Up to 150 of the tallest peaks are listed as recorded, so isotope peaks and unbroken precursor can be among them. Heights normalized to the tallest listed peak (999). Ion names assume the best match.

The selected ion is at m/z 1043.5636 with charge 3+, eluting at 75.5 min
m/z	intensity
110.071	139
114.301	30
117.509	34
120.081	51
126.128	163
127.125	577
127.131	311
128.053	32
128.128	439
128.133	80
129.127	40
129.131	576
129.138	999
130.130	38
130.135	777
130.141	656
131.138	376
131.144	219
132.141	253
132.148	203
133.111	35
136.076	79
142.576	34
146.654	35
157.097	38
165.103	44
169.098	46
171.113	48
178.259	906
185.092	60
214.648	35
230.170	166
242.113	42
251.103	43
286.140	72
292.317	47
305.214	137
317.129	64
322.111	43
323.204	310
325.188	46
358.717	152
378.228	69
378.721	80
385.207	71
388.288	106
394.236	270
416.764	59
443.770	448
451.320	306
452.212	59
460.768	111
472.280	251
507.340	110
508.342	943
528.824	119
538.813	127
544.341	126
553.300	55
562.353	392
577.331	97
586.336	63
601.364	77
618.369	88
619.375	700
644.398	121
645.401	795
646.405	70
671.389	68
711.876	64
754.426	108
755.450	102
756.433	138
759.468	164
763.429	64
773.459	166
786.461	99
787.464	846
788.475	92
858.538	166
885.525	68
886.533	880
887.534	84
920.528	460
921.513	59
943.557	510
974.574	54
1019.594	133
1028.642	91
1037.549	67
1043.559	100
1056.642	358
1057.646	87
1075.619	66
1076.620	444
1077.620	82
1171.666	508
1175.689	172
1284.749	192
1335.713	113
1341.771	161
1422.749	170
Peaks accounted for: Imm-H (110.07), Imm-F (120.08), tag reporter (126.13), tag reporter (127.13), tag reporter (127.13), tag reporter (128.13), tag reporter (128.13), tag reporter (129.13), tag reporter (129.13), tag reporter (129.14), tag reporter (130.13), tag reporter (130.14), tag reporter (130.14), tag reporter (131.14), tag reporter (131.14), tag reporter (132.14), tag reporter (132.15), Imm-Y (136.08), internal-VG (157.10), internal-PA (169.10), internal-AV (171.11), internal-YS (251.10), internal-GID (286.14), cleaved tag (305.21), internal-C(+57.02)VG (317.13), y3^2+ (323.20), internal-GPAV (325.19), b4^2+ (358.72), y4-NH3^2+ (378.72), internal-VGID (385.21), b5^2+ (394.24), b6^2+ (443.77), y1 (451.32), y5^2+ (460.77), b7^2+ (472.28), y2 (508.34), b8^2+ (528.82), y7^2+ (538.81), b2-H2O (544.34), internal-PAVGID (553.30), b2 (562.35), b9-H2O^2+ (577.33), b9^2+ (586.34), b3-H2O (601.36), b3 (619.38), y3 (645.40), y3 13C (646.41), b11^2+ (671.39), y10^2+ (711.88), y4-H2O (755.45), y4-NH3 (756.43), a5 (759.47), b13-H2O^2+ (763.43), y4 (773.46), b5 (787.46), a6 (858.54), b6 (886.53), b6 13C (887.53), y5 (920.53), b7 (943.56), y6 (1019.59), a8 (1028.64), prec^3+ (1043.56), b8 (1056.64), b8 13C (1057.65), y7 (1076.62), y7 13C (1077.62), b9 (1171.67), y8 (1175.69), b10 (1284.75), y9 (1335.71), b11 (1341.77), y10 (1422.75)
Best match: (+42.01)-SK(+304.21)GPAVGIDLGTTYSC(+57.02)VGVFQHGK(+304.21), 0.99
Modified residues: acetylation on the N-terminus, a TMTpro tag on K2, carbamidomethylation on C16 and a TMTpro tag on K24
Precursor error: +2.2 ppm
Intensity explained: 87%
Cleavages seen: 20 of 23
Protein: Heat shock cognate 71 kDa protein (Hspa8, P63017)
Protein positions: 2-25
Organism: Mus musculus
Stretches of unproven order: S1-K2, T12-Y14

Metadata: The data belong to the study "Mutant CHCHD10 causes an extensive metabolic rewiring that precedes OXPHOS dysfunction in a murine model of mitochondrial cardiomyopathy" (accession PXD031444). Origin (species): Mus musculus. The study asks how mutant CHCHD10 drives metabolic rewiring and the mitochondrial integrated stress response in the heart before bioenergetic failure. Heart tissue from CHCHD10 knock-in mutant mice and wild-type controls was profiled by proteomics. Sample conditions: material: heart. Protease for the digest: trypsin. Acquired on Orbitrap Fusion Lumos with HCD.